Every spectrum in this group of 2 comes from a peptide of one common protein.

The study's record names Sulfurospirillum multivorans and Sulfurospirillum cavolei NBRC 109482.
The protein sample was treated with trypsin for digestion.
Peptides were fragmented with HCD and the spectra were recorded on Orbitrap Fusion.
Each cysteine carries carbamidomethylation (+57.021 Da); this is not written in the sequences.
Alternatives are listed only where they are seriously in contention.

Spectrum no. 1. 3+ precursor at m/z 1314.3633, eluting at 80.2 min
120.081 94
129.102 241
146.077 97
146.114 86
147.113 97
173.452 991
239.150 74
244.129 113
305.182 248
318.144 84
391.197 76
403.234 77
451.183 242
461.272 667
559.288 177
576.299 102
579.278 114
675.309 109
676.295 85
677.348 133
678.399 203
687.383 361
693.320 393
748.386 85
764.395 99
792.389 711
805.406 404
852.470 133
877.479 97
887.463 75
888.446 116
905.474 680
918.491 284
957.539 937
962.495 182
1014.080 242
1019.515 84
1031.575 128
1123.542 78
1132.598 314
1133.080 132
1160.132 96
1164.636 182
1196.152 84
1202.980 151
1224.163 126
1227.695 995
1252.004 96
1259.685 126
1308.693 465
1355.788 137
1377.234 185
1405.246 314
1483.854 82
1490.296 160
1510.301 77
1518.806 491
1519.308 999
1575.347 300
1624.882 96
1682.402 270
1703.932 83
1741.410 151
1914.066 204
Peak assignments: 147.113 -> y1 +K, 305.182 -> y3 +GT, 461.272 -> y5 +GV, 576.299 -> y6 +D, 677.348 -> y7 +T, 748.386 -> y8 +A, 805.406 -> y9 +G, 918.491 -> y10 +L, 1031.575 -> y11 +I, 1227.695 -> y13 +PV, 1355.788 -> y14 +K, 678.399 -> y14^2, 1483.854 -> y15 +Q, 1703.932 -> y17 +GY, 852.470 -> y17^2, 1914.066 -> y19 +PL, 957.539 -> y19^2, 1014.080 -> y20^2 +L, 1160.132 -> y22^2 +YE, 1224.163 -> y24^2 +GA, 1259.685 -> y25^2 +A, 1405.246 -> y28^2 +GSF, 1490.296 -> y30^2 +GI, 1518.806 -> y31^2 +G, 1575.347 -> y32^2 +I, 1624.882 -> y33^2 +V, 451.183 -> b4, 579.278 -> b5 +K, 693.320 -> b6 +N, 792.389 -> b7 +V, 905.474 -> b8 +I, 962.495 -> b9 +G, 1019.515 -> b10 +G, 1132.598 -> b11 +I, 129.102 -> y1-H2O, 1510.301 -> y31-NH3^2, 318.144 -> b3-H2O, 675.309 -> b6-H2O, 676.295 -> b6-NH3, 887.463 -> b8-H2O, 888.446 -> b8-NH3, 764.395 -> a7, 877.479 -> a8, 1308.693 -> precursor-NH3^3, 244.129 -> DK internal, 391.197 -> FDK internal, 559.288 -> PLGYQ internal, 687.383 -> PLGYQK internal, 120.081 -> immonium F, 1519.308 -> y31^2 M+1
Proposed peptides: {"STFDKNVIGGIGSFAGAYELPLGYQKPVILGATDGVGTK": "99%"}

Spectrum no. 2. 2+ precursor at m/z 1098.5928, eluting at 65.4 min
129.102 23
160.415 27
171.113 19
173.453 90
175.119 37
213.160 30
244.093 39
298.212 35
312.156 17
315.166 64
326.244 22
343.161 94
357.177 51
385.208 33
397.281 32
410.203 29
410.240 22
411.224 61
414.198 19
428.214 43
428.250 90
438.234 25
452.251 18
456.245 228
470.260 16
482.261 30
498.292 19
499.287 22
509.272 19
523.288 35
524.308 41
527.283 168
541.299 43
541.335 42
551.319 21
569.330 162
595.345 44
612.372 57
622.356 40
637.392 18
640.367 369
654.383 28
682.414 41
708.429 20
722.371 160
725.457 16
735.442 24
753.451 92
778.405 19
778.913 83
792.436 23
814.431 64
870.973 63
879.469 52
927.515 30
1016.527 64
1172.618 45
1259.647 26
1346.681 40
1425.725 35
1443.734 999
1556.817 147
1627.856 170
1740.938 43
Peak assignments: 175.119 -> y1 +R, 792.436 -> y7, 879.469 -> y8 +S, 1016.527 -> y9 +H, 1172.618 -> y11 +GV, 1259.647 -> y12 +S, 1346.681 -> y13 +S, 1443.734 -> y14 +P, 722.371 -> y14^2, 1556.817 -> y15 +L, 778.913 -> y15^2, 1627.856 -> y16 +A, 814.431 -> y16^2, 1740.938 -> y17 +I, 870.973 -> y17^2, 927.515 -> y18^2 +L, 244.093 -> b3 +AGD, 343.161 -> b4 +V, 456.245 -> b5 +L, 569.330 -> b6 +I, 640.367 -> b7 +A, 753.451 -> b8 +L, 1425.725 -> y14-H2O, 438.234 -> b5-H2O, 551.319 -> b6-H2O, 622.356 -> b7-H2O, 735.442 -> b8-H2O, 315.166 -> a4, 428.250 -> a5, 541.335 -> a6, 612.372 -> a7, 725.457 -> a8, 213.160 -> VL internal, 298.212 -> LIA internal, 326.244 -> VLI internal, 385.208 -> GDVL internal, 397.281 -> VLIA internal, 428.214 -> PSSGV internal
Proposed peptides: {"AGDVLIALPSSGVHSNGFSLVR": "99%"}

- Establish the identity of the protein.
  Phosphoribosylformylglycinamidine cyclo-ligase (purM, A0AA86AKT1, Sulfurospirillum multivorans).

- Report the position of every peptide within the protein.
  STFDKNVIGGIGSFAGAYELPLGYQKPVILGATDGVGTK (29-67), AGDVLIALPSSGVHSNGFSLVR (174-195).

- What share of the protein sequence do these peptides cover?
  That is 61 of 331 residues, so 18%.